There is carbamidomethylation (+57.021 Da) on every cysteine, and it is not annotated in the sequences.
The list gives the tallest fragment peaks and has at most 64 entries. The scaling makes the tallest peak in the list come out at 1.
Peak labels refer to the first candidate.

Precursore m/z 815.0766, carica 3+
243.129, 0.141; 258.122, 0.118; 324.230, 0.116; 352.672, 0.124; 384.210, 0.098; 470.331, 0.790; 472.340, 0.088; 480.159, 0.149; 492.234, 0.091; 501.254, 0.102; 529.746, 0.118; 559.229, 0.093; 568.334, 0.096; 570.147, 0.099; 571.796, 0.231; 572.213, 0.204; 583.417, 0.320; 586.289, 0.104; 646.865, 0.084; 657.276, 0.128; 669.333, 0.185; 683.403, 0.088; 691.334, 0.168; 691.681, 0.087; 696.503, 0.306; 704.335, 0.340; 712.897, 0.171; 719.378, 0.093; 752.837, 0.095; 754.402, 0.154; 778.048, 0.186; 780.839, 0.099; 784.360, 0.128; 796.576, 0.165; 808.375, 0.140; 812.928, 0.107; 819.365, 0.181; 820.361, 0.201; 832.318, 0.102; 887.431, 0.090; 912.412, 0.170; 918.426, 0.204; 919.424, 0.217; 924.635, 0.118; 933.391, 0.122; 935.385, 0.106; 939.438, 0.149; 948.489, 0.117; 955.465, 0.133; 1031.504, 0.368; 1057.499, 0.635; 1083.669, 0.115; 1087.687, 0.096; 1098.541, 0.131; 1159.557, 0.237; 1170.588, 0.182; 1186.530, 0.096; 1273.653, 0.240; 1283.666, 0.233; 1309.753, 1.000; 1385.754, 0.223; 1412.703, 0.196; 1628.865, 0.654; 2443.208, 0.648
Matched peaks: 704.335 -> y6 | 352.672 -> y6^2 | 819.365 -> y7 +D | 918.426 -> y8 +V | 1031.504 -> y9 +L | 1273.653 -> y11 +LE | 568.334 -> b5 | 1057.499 -> b10 | 1170.588 -> b11 +I | 1283.666 -> b12 +L | 1412.703 -> b13 +E | 812.928 -> b15^2 +LV | 1098.541 -> b20^2 | 754.402 -> b14-H2O^2 | 2443.208 -> prec | 919.424 -> y8 iso1
Call: LLFGHSTEGDILELVDGHFDTK
Reliability: fairly high
PTMs: none; Calculated mass: 2442.2067 Da; Precursor error: +0.5 ppm; Matched intensity: 32%; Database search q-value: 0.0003; Protein's organism: Homo sapiens; Measured neutral mass: 2442.208 Da; Stretches of unproven order: L1-H5, S6-D10, G17-D20, T21-K22

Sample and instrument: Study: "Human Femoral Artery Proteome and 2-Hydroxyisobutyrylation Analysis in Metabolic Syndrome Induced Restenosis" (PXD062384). Species: Homo sapiens. Digestion enzyme: trypsin. Instrument of acquisition: timsTOF Pro. Fragment m/z values are singly charged equivalents where a charge could be assigned, and as recorded otherwise.